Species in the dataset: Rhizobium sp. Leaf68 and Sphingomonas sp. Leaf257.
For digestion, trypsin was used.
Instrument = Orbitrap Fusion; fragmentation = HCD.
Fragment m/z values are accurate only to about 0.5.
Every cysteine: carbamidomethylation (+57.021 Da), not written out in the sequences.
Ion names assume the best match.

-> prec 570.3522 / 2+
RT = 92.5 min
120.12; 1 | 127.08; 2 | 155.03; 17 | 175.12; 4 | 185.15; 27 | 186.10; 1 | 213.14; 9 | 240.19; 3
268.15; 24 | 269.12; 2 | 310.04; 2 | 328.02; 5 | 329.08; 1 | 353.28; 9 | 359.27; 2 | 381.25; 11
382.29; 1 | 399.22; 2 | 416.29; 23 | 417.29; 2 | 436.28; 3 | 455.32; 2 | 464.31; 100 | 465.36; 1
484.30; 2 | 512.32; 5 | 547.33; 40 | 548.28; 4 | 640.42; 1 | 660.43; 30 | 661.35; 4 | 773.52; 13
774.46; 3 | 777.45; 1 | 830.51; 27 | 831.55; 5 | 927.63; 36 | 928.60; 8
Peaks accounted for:
y1: 175.12
y3: 359.27
y4: 416.29
y5: 547.33
y6: 660.43
y7: 773.52
y8: 830.51
y9: 927.63
y9++: 464.31
b2: 213.14
a2: 185.15
y4 M+1: 417.29
y5 M+1: 548.28
y6 M+1: 661.35
y7 M+1: 774.46
y8 M+1: 831.55
y9 M+1: 928.60
Assignment: IVPGLLMGALR, 99%
Modifications: none | Elemental formula: C52H94N14O12S | Bonds covered: 8 of 10 | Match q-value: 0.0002 | Precursor neutral mass: 1138.690 Da | Residues whose order the peaks leave open: I1-V2, A9-L10